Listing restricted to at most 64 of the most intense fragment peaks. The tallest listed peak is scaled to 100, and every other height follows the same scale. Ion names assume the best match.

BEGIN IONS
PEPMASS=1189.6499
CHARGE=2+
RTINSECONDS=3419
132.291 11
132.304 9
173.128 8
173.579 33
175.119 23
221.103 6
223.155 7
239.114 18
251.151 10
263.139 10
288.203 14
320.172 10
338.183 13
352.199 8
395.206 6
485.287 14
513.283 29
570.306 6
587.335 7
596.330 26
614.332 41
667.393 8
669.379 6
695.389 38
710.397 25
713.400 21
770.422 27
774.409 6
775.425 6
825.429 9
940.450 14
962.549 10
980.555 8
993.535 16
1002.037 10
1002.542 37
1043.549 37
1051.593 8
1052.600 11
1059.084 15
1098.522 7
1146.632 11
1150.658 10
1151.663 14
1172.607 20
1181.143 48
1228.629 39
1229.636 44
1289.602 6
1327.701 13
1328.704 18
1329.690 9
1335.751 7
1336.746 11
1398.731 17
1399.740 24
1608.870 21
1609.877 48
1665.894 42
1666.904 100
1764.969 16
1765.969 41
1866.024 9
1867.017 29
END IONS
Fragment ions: y1 175.12; internal HT-H2O 221.10; internal IH-CO 223.16; internal HT 239.11; internal IH 251.15; b2 263.14; y2 288.20; internal HTV-H2O 320.17; internal HTV 338.18; internal IHT 352.20; internal HTVG 395.21; a4 485.29; b4 513.28; b5 614.33; b6-H2O 695.39; b6 713.40; b7 770.42; y7 774.41; b9-H2O 962.55; b9 980.56; y20-NH3^2 993.54; y20^2 1002.04; y10 1043.55; b10 1051.59; b11 1150.66; prec-NH3^2 1181.14; y12 1228.63; y12 M+1 1229.64; y13 1327.70; y13 M+1 1328.70; b13 1335.75; b13 M+1 1336.75; y14 1398.73; y14 M+1 1399.74; y16 1608.87; y17 1665.89; y18 1764.97; y19 1866.02
Likeliest peptide: YVIHTVGPIAVGQPTASQAAELR 0.90
Elemental formula: C106H172N30O32
Calculated monoisotopic mass: 2377.2754 Da
Cleavages seen: 13 of 22
From protein: ADP-ribose glycohydrolase MACROD1 (Macrod1, Q922B1)
Position in protein: 220-242
Protein's organism: Mus musculus
Order taken from the database: Y1-V2, P8-I9, G12-Q13, P14-A16, S17-E21

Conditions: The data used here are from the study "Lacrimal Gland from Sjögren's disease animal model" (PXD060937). The analysed material came from Mus musculus. Conditions of this sample: material: lacrimal gland; strain: BALB/c; health: healthy control; time: 38 weeks of age; extract: urea lysate, S-Trap tryptic digest. Digestion was done with trypsin. The spectra come from Orbitrap Fusion ETD, and fragmentation was by HCD.